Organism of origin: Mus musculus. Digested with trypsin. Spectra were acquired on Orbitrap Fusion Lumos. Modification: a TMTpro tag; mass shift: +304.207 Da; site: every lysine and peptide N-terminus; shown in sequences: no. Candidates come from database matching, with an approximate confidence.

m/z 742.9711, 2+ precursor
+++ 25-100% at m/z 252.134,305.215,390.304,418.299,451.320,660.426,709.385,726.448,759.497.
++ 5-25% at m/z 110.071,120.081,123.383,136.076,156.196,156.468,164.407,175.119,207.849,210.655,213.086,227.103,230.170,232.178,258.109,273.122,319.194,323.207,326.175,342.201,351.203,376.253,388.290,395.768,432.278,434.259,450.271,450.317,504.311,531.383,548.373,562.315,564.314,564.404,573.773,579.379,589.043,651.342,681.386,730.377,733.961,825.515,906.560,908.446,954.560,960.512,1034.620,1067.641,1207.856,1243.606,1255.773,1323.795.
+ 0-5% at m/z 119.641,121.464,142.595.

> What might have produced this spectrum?
- ILEVFQK, 0.99

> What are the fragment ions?
y1 (451.32); y2 (579.38); y3 (726.45); y4 (825.52); y5 (954.56); y6 (1067.64); b1 (418.30); b2 (531.38); b3 (660.43); b4 (759.50); b5 (906.56); b6 (1034.62); a1 (390.30); p-H2O^2 (733.96); int(LEV) (342.20); immonium F (120.08); whole tag (305.22)

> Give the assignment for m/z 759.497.
Identity of m/z 759.497: b4 - the first 4 residues (ILEV), charge 1+.

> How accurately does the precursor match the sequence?
From the calculated m/z, 742.9702, an error of +1.1 ppm follows.

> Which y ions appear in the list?
y1, y2, y3, y4, y5 and y6.